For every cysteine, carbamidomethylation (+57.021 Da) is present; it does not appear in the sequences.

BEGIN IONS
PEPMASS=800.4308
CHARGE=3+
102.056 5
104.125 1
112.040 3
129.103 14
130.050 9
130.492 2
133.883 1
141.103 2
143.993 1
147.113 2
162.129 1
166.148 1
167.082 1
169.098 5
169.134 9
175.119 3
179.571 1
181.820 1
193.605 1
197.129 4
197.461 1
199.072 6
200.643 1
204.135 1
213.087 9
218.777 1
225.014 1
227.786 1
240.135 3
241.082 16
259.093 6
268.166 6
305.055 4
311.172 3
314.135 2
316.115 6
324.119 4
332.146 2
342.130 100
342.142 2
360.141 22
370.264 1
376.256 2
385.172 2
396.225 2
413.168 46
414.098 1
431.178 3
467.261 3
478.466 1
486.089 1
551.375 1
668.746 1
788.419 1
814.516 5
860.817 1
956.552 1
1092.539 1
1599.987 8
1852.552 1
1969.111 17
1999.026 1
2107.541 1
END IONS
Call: (ac)-SETAPVAQAASTATEKPAAAKKTK
How sure: 90%
Lower-ranked matches: -
Modified residues: acetylation on the N-terminus | Formula: C102H175N29O37 | Calculated monoisotopic mass: 2398.2704 Da | Intensity explained: 78% | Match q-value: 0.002 | From protein: Histone H1.1 (H1-1, P43275) | Protein positions: 2-25
Assigned peaks:
102.056  a1
129.103  y1-H2O
130.050  b1
141.103  internal AP-CO
147.113  y1
169.098  internal AP
169.134  internal PV-CO
197.129  internal PV
240.135  internal PAA
241.082  b2-H2O
259.093  b2
268.166  internal APV
311.172  internal PAAA
332.146  a3
342.130  b3-H2O
360.141  b3
376.256  y3
396.225  internal PVAQ
413.168  b4-H2O
431.178  b4
467.261  internal PVAQA
814.516  y8
1969.111  y20

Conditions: The biological source of the sample is Mus musculus. Proteolysis: trypsin. Mass spectrometer used: Q Exactive HF. Charge deconvolution was applied to those fragments whose charge was readable.